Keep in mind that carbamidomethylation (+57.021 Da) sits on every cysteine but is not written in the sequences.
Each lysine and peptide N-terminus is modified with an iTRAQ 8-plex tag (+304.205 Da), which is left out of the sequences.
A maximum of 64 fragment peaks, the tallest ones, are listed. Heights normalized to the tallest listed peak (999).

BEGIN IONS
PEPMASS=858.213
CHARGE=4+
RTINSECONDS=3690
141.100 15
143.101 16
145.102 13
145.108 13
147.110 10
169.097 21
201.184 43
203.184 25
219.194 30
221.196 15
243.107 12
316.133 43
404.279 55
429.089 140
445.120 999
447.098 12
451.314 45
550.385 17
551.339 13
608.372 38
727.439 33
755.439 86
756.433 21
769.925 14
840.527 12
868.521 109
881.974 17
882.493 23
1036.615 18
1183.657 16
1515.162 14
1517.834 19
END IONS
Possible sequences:
1. VFGFLPAM[Oxidation]IGGQEGPAPTRFEDLEVK (confidence 90%)
Elemental formula: C143[13C]14H245N37[15N]2O44S; Cleavages seen: 10 of 25; Neutral mass: 3428.823 Da; Stretches of unproven order: P6-A7, I9-E13, G14-E24
Fragment matches: 868.521 -> b5; 755.439 -> b4; 404.279 -> b1; 451.314 -> y1; 316.133 -> internal-PAM[Oxidation]; 608.372 -> b3; 727.439 -> a4; 756.433 -> b4 isotope; 1036.615 -> b7; 550.385 -> y2; 881.974 -> y13(2+); 1183.657 -> b8; 551.339 -> b2; 243.107 -> internal-GGQ; 840.527 -> a5

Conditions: Organism of origin: Rattus rattus. Conditions of this sample: material: INS-1E insulinoma cells; strain: INS-1E. Protein cleavage by trypsin. How were the spectra acquired? On LTQ Orbitrap Velos, using HCD.